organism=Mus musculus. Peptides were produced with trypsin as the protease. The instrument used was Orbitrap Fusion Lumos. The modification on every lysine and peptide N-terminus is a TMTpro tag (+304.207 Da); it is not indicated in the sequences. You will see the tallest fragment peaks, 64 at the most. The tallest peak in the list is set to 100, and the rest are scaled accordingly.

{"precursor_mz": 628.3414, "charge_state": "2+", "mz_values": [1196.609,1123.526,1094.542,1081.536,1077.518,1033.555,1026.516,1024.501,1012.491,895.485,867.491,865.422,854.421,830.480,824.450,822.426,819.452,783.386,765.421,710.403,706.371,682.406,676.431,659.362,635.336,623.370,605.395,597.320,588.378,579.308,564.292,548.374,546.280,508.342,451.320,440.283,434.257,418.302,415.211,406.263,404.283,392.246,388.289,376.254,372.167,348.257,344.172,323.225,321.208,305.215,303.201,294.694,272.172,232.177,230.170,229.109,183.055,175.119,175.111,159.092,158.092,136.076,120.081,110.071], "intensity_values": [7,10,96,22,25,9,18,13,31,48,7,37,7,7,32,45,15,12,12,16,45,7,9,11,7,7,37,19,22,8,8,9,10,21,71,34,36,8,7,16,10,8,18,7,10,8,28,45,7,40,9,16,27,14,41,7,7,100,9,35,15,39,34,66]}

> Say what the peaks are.
y1 +R = 175.119, y5 = 546.280, y6 +L = 659.362, y7 +Y = 822.426, b1 +E = 434.257, b2 +Y = 597.320, b3 +L = 710.403, b5 +GG = 824.450, b6 +A = 895.485, y1-NH3 = 158.092, y2-NH3 = 344.172, y3-NH3 = 415.211, b2-H2O = 579.308, a1 = 406.263, a3 = 682.406, a6 = 867.491, int. GGAW = 372.167, Y immonium = 136.076, W immonium = 159.092, whole tag = 305.215

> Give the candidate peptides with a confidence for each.
1. EYLGGAWR | 0.99